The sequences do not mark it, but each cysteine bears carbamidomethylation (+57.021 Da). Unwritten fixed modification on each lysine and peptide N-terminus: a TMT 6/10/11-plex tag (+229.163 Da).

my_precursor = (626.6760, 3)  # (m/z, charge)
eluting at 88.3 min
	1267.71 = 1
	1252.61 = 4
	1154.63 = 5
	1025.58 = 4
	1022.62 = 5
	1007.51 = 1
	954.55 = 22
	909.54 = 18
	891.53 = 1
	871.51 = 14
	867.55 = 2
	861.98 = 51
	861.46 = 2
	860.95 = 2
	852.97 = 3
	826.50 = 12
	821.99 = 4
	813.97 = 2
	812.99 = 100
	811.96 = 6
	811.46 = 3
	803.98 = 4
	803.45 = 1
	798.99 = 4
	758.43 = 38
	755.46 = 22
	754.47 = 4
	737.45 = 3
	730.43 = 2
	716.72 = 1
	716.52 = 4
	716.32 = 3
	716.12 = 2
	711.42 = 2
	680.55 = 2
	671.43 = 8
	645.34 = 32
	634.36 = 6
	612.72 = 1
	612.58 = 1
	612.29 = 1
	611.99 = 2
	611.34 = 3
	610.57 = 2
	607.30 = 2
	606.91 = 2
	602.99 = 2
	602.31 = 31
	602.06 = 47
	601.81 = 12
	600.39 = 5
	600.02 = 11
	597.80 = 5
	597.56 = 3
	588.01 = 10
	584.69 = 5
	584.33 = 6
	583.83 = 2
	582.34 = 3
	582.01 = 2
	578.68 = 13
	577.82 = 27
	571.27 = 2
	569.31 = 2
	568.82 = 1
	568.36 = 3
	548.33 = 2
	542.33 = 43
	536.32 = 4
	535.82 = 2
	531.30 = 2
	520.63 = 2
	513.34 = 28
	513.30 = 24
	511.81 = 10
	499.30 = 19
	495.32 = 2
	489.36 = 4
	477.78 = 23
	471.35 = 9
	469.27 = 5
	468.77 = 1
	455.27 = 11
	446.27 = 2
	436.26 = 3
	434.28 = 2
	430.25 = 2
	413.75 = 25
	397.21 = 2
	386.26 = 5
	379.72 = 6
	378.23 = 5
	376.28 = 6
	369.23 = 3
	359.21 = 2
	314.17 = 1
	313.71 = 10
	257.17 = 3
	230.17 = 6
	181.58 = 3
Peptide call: EATNILT(ph)AELKH (confidence 99%)
Chemical formula: C74[13C]8H139N18[15N]2O27P
Calculated monoisotopic mass: 1877.0065 Da
Matched intensity: 54%
Bond coverage: 11 of 11
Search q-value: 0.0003
Source protein: Small ribosomal subunit protein eS1 (RPS3A, O97313)
Protein's organism: Plasmodium falciparum
Observed mass: 1877.006 Da
Marked peaks:
230.17 cleaved tag
257.17 y2(2+)
313.71 y3(2+)
314.17 internal AEL
359.21 b1
369.23 y4-H2O(2+)
378.23 y4(2+)
413.75 y5(2+)
430.25 b2
455.27 y6-H3PO4(2+)
471.35 internal LK
495.32 y2-H2O
511.81 y7-H3PO4(2+)
513.34 y2
531.30 b3
568.36 y8-H3PO4(2+)
600.39 internal ELK
645.34 b4
671.43 internal AELK
711.42 y11-H3PO4(2+)
730.43 a5
737.45 y4-H2O
755.46 y4
758.43 b5
812.99 b11-H3PO4(2+)
826.50 y5
852.97 b11-H2O(2+)
861.98 b11(2+)
871.51 b6
909.54 y6-H3PO4
954.55 b7-H3PO4
1007.51 y6
1022.62 y7-H3PO4
1025.58 b8-H3PO4
1154.63 b9-H3PO4
1252.61 b9
1267.71 b10-H3PO4

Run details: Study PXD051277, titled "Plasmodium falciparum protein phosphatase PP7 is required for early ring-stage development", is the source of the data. Origin (species): Plasmodium falciparum 3D7. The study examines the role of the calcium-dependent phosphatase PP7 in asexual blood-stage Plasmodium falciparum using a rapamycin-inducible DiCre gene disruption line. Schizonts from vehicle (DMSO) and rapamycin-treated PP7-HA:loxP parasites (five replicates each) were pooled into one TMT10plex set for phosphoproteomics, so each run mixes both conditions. Recorded for this sample: strain: 3D7 DiCre PP7-HA:loxP; material: schizonts (saponin-lysed parasite pellet); medium: RPMI 1640 with Albumax II in human erythrocytes; extract: SMOAC phosphopeptide enrichment, basic reversed-phase fractionation; tmt channels: vehicle (DMSO) vs rapamycin-induced PP7 disruption, 5 each; fraction: fraction 4. Peptides were produced with trypsin as the protease. The fragmentation method was CID, and the measurements were made on Orbitrap Eclipse.